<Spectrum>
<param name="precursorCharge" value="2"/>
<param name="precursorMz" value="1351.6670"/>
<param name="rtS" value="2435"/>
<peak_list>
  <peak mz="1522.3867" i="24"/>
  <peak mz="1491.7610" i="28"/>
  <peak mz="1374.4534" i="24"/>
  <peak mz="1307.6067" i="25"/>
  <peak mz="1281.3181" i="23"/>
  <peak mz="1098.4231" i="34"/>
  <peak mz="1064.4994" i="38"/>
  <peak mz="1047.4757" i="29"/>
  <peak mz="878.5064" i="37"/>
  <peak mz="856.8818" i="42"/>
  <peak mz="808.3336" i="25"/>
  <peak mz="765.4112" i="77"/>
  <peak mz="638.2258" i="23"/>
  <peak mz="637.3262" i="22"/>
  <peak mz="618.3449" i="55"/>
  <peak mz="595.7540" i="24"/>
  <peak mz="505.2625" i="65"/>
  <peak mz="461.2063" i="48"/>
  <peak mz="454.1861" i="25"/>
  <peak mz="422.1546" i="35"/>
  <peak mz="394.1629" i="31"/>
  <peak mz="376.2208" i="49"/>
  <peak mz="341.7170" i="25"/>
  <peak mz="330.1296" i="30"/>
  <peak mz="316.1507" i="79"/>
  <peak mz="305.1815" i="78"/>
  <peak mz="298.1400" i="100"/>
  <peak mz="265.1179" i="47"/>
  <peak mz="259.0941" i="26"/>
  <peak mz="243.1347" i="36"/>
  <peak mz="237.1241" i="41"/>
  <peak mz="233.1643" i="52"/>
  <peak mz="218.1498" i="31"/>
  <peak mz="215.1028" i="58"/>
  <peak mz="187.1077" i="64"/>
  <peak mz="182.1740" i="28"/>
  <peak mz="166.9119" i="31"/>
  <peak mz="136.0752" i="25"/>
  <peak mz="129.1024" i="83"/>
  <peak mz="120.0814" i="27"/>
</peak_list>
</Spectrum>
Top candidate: DVTYEEAKQFAEENGLLFLEASAK, very strong
Modified residues: none; Theoretical neutral mass: 2701.3123 Da; Matched intensity: 76%; From protein: Ras-related protein Rab-14 (RAB14, P61106); Residues: 133-156; Taxon: Homo sapiens; Stretches of unproven order: D1-V2, Y4-A7, K8-Q9, A11-L16, A23-K24
Assigned peaks: 298.1400 [b3-H2O]; 129.1024 [y1-H2O]; 316.1507 [b3]; 305.1815 [y3]; 765.4112 [y7]; 505.2625 [y5]; 187.1077 [a2]; 215.1028 [b2]; 618.3449 [y6]; 376.2208 [y4]; 461.2063 [b4-H2O]; 265.1179 [int. TY]; 237.1241 [int. TY-CO]; 1064.4994 [b9]; 878.5064 [y8]; 243.1347 [int. LE]; 422.1546 [int. YEE]; 218.1498 [y2]; 394.1629 [int. TYE]; 330.1296 [int. EEA]; 1047.4757 [b9-NH3]; 1491.7610 [y14]; 120.0814 [immonium F]; 259.0941 [int. EE]; 808.3336 [b7]; 136.0752 [immonium Y]

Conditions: The sample is from Homo sapiens. Conditions of this sample: clinical group: histologically normal; time: fetal; material: ovary; extract: basic reversed-phase peptide fractionation; method: basic reversed-phase fractionation, LTQ Orbitrap Velos; fraction: 23. The proteins had been digested by trypsin. The technique used to fragment the peptides was HCD.